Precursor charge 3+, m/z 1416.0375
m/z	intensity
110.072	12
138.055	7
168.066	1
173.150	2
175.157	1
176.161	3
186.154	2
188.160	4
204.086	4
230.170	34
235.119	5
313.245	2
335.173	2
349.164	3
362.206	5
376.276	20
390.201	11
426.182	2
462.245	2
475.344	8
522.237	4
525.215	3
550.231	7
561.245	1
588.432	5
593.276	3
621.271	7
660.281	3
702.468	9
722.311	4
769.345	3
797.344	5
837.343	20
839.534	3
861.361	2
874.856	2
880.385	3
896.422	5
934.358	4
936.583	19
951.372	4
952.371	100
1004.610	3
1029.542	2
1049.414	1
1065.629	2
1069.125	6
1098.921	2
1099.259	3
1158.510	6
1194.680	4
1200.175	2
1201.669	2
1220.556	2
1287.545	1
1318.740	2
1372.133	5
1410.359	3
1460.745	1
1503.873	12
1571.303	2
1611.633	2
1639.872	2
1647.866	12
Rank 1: (+229.16)-C(+57.02)C(+57.02)ATDDPPAC(+57.02)YAHVFDEFK(+229.16)PLVEEPHNLVK(+229.16) (99%)
Modified residues: a TMT 6/10/11-plex tag on the N-terminus, carbamidomethylation on C1, carbamidomethylation on C2, carbamidomethylation on C10, a TMT 6/10/11-plex tag on K19 and a TMT 6/10/11-plex tag on K30 | Chemical formula: C181[13C]12H292N43[15N]3O55S3 | Theoretical neutral mass: 4245.0942 Da | Matched intensity: 81% | Species: Felis catus | Precursor neutral mass: 4245.091 Da | Order taken from the database: P8-A12, F15-D16, F18-K19, P20-V22
Assignments: {"immonium H": 110.072, "tag ion": 230.170, "internal-PH": 235.119, "internal-PHN": 349.164, "a1": 362.206, "y1": 376.276, "b1": 390.201, "internal-PPAC(+57.02)": 426.182, "internal-PHNL": 462.245, "y2": 475.344, "a2": 522.237, "b2": 550.231, "y3": 588.432, "a3": 593.276, "b3": 621.271, "internal-PPAC(+57.02)YA": 660.281, "y4": 702.468, "b4": 722.311, "b5": 837.343, "y5": 839.534, "b13^2": 874.856, "b6-H2O": 934.358, "y6": 936.583, "b6": 952.371, "y13^2": 1004.610, "b7": 1049.414, "y7": 1065.629, "y14^2": 1069.125, "y8": 1194.680, "y16^2": 1200.175, "b19^2": 1372.133, "parent-NH3^3": 1410.359, "y11": 1503.873, "b12": 1611.633, "y24^2": 1647.866}

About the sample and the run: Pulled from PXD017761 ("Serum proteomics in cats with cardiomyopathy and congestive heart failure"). The sample was taken from Felis catus. Sample details: material: serum. The proteins were cleaved with trypsin. For these measurements the instrument was Q Exactive.